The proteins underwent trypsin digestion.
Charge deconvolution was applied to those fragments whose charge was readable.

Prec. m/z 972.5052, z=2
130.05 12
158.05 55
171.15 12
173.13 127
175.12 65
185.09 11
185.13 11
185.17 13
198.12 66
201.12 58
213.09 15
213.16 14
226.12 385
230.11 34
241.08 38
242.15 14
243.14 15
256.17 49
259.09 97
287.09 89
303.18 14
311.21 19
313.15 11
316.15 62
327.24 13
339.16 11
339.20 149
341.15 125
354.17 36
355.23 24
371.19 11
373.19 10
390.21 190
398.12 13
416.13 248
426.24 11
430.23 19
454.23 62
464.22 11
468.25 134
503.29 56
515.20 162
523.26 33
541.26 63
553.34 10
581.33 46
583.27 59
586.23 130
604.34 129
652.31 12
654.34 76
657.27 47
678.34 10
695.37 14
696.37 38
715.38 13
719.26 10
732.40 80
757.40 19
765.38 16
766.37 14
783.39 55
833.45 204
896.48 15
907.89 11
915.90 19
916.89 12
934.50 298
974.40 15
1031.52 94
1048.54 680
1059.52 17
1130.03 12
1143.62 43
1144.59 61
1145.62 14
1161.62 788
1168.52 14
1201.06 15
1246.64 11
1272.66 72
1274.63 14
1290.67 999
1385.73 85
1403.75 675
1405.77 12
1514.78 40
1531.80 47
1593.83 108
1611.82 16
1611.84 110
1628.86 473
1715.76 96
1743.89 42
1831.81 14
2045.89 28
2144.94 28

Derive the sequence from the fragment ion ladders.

The precursor ion (m/z 972.5052, charge 2+) has a neutral mass of 1942.996 Da.

Series: y; read from: C-terminus; start: water plus a proton (19.018):
y1 175.12: +156.10 = R
y2 303.18: +128.06 = Q
y3 390.21: +87.03 = S
y4 503.29: +113.08 = L/I
y5 604.34: +101.05 = T
y6 732.40: +128.06 = Q
y7 833.45: +101.05 = T
y8 934.50: +101.05 = T
y9 1048.54: +114.04 = N
y10 1161.62: +113.08 = L/I
y11 1290.67: +129.05 = E
y12 1403.75: +113.08 = L/I
y13 1531.80: +128.05 = Q
y14 1628.86: +97.06 = P
y15 1743.89: +115.03 = D
The gap from the last y ion to the whole peptide (MH+) is 200.11, which corresponds to a gap that fits L/I + S, or T + V (order open)

The b series is read from the N-terminus and starts from a proton (1.007):
b2 201.12: +200.11 = a gap that fits L/I + S, or T + V (order open)
b3 316.15: +115.03 = D
b5 541.26: +225.11 = a gap that fits P + Q (order open)
b6 654.34: +113.08 = L/I
b7 783.39: +129.05 = E
b8 896.48: +113.09 = L/I

These singly charged ions give only part of the sequence: <200.11>DPQLELNTTQTLSQR. Leu and Ile weigh the same, so both are written L.

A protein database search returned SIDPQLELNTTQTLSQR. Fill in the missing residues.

Gap 200.11 -> SI (200.116)
The peptide's calculated mass is 1942.996 Da.

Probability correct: 0.99
Labelled peaks: {"173.13": "a2", "175.12": "y1", "185.09": "internal-DP-CO", "198.12": "internal-PQ-CO", "201.12": "b2", "213.09": "internal-DP", "226.12": "internal-PQ", "230.11": "internal-TQ", "242.15": "internal-QL", "303.18": "y2", "316.15": "b3", "339.20": "internal-PQL", "341.15": "internal-DPQ", "371.19": "internal-QLE", "390.21": "y3", "430.23": "internal-LNTT", "454.23": "internal-IDPQ", "468.25": "internal-PQLE", "503.29": "y4", "523.26": "b5-H2O", "541.26": "b5", "581.33": "internal-PQLEL", "604.34": "y5", "654.34": "b6", "695.37": "internal-PQLELN", "715.38": "y6-NH3", "732.40": "y6", "757.40": "y13-H2O^2", "765.38": "b7-H2O", "766.37": "b7-NH3", "783.39": "b7", "833.45": "y7", "896.48": "b8", "934.50": "y8", "1031.52": "y9-NH3", "1048.54": "y9", "1143.62": "y10-H2O", "1144.59": "y10-NH3", "1161.62": "y10", "1272.66": "y11-H2O", "1290.67": "y11", "1403.75": "y12", "1514.78": "y13-NH3", "1531.80": "y13", "1611.82": "y14-NH3", "1628.86": "y14", "1743.89": "y15"}